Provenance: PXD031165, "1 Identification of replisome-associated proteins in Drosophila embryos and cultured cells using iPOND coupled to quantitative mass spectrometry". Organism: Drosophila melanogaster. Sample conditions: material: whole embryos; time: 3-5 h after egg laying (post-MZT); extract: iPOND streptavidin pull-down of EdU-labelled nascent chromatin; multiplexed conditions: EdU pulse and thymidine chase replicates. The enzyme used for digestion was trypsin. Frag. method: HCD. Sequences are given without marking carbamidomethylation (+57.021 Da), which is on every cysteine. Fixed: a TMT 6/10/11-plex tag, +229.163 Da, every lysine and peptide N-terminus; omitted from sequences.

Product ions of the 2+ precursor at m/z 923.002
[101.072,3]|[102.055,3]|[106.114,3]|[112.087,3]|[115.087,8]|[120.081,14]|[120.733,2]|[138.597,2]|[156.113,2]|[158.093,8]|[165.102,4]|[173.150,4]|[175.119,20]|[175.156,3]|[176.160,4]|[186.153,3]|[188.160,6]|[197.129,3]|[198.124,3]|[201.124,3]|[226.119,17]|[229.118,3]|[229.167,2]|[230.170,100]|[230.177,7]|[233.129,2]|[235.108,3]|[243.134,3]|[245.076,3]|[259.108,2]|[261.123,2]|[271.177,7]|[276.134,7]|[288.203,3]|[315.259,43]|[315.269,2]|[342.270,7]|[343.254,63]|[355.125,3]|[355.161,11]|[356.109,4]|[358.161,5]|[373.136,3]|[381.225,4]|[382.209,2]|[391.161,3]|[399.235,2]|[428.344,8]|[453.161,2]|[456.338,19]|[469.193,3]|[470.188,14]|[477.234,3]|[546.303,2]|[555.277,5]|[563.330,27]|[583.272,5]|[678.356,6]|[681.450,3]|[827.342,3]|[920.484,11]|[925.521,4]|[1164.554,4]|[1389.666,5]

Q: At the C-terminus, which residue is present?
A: Arginine, written R.

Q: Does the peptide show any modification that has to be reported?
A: No modification to report.

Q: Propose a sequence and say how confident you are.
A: LIPQEDLEDFQIR
Estimated probability: 99%

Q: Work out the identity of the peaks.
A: immonium Q at 101.072, immonium E at 102.055, immonium R-NH3 at 112.087, immonium F at 120.081, y1-NH3 at 158.093, y1 at 175.119, internal-PQ-CO at 198.124, internal-DL-CO at 201.124, internal-PQ at 226.119, internal-DL at 229.118, whole tag at 230.170, internal-LE at 243.134, internal-ED at 245.076, y2-NH3 at 271.177, internal-FQ at 276.134, y2 at 288.203, a1 at 315.259, b1 at 343.254, internal-QED-H2O at 355.125, internal-PQE at 355.161, internal-EDL at 358.161, internal-QED at 373.136, internal-DFQ at 391.161, y3-NH3 at 399.235, a2 at 428.344, b2 at 456.338, internal-PQED at 470.188, y4-NH3 at 546.303, y4 at 563.330, internal-PQEDL at 583.272, y5 at 678.356, b4 at 681.450, y7 at 920.484, b6 at 925.521, y9 at 1164.554, y11 at 1389.666

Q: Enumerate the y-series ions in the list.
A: y1, y2, y4, y5, y7, y9 and y11.

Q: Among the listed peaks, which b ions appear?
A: b1, b2, b4 and b6.

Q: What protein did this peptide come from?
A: Condensin complex subunit 2 (barr, P91663), residues 720 to 732.

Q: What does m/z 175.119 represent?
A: It is y1 at m/z 175.119: the last residue (R), charge 1+.